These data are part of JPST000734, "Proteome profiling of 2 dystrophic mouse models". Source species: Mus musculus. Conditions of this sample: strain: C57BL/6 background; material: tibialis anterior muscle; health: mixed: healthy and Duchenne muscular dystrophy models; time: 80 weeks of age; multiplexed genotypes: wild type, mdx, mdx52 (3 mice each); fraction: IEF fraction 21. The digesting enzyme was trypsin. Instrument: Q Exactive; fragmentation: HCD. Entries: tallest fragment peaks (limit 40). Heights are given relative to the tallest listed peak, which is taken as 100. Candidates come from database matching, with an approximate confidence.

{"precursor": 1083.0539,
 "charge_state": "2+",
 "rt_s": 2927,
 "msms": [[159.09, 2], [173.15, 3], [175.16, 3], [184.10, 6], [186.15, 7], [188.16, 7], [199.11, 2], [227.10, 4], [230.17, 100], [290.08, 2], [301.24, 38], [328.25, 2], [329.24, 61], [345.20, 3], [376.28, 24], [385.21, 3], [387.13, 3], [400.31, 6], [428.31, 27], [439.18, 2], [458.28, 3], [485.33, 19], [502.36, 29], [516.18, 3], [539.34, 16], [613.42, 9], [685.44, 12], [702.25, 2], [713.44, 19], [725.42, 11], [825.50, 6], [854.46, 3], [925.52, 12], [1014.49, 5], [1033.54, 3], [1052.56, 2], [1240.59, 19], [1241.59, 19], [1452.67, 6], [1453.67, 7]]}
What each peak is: 376.28 y1 +K(+229.16), 539.34 y2 +Y, 725.42 y3 +W, 854.46 y4 +E, 1014.49 y5 +C(+57.02), 1240.59 y7 +PE, 1452.67 y9 +PD, 329.24 b1 +(+229.16)-V, 428.31 b2 +V, 485.33 b3 +G, 713.44 b4 +K(+100.02), 925.52 b6 +PD, 301.24 a1, 400.31 a2, 685.44 a4, 199.11 PE-CO internal, 227.10 PE internal, 290.08 EC(+57.02) internal, 385.21 VGK(+100.02) internal, 387.13 PEC(+57.02) internal, 439.18 PDPE internal, 516.18 PEC(+57.02)E internal, 702.25 PEC(+57.02)EW internal, 159.09 Imm-W, 230.17 cleaved tag, 1241.59 y7 iso1, 1453.67 y9 iso1
Peptide candidates:
1. (+229.16)-VVGK(+100.02)PDPEC(+57.02)EWYK(+229.16) - 90%
Modifications: a TMT 6/10/11-plex tag on the N-terminus, succinylation on K4, carbamidomethylation on C9 and a TMT 6/10/11-plex tag on K13 | Formula: C93[13C]8H151N19[15N]2O29S | Theoretical neutral mass: 2164.0916 Da | Source protein: Titin (Ttn, A2ASS6) | Precursor neutral mass: 2164.093 Da